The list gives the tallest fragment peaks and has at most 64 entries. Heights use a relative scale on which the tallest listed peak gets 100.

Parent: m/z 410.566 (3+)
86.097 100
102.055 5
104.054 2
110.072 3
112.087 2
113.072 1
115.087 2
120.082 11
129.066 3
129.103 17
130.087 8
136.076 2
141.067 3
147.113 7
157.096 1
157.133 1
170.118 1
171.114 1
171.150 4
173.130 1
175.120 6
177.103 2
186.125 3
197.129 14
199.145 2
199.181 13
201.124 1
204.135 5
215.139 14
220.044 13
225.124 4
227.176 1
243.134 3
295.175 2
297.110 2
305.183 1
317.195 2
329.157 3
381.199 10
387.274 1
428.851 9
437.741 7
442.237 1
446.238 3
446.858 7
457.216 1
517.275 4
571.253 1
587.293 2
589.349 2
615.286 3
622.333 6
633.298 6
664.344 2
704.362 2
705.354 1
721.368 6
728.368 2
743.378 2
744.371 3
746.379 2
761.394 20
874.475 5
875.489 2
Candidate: ELIIGDRQTGK
Match confidence: 99%
PTMs: none
Formula: C52H92N16O18
Theoretical neutral mass: 1228.6776 Da
Share of listed intensity explained: 62%
Cleavages seen: 7 of 10
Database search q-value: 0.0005
From protein: ATP synthase subunit alpha, mitochondrial (ATP1, P07251)
Observed mass: 1228.676 Da
Stretches of unproven order: E1-L2, G5-D6, R7-Q8
Fragment annotation:
86.097 100 imm L/I
102.055 5 a1
104.054 2 ?
110.072 3 ?
112.087 2 imm R-NH3
113.072 1 ?
115.087 2 ?
120.082 11 ?
129.066 3 ?
129.103 17 y1-H2O
130.087 8 y1-NH3
136.076 2 ?
141.067 3 ?
147.113 7 y1
157.096 1 ?
157.133 1 ?
170.118 1 ?
171.114 1 int(IG)
171.150 4 ?
173.130 1 ?
175.120 6 ?
177.103 2 ?
186.125 3 y2-H2O
197.129 14 ?
199.145 2 ?
199.181 13 int(LI-CO)
201.124 1 ?
204.135 5 y2
215.139 14 a2
220.044 13 ?
225.124 4 b2-H2O
227.176 1 int(LI)
243.134 3 b2
295.175 2 y5^2+
297.110 2 ?
305.183 1 y3
317.195 2 ?
329.157 3 int(GDR)
381.199 10 y7^2+
387.274 1 ?
428.851 9 ?
437.741 7 y8^2+
442.237 1 ?
446.238 3 ?
446.858 7 ?
457.216 1 int(GDRQ)
517.275 4 ?
571.253 1 ?
587.293 2 ?
589.349 2 ?
615.286 3 ?
622.333 6 ?
633.298 6 ?
664.344 2 ?
704.362 2 ?
705.354 1 ?
721.368 6 ?
728.368 2 ?
743.378 2 y7-H2O
744.371 3 y7-NH3
746.379 2 ?
761.394 20 y7
874.475 5 y8
875.489 2 ?

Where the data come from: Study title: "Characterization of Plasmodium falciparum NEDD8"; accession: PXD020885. The biological source of the sample is Saccharomyces cerevisiae. The peptides come from proteins digested with trypsin. The peptide ions were fragmented by HCD; the mass spectrometer was Q Exactive HF.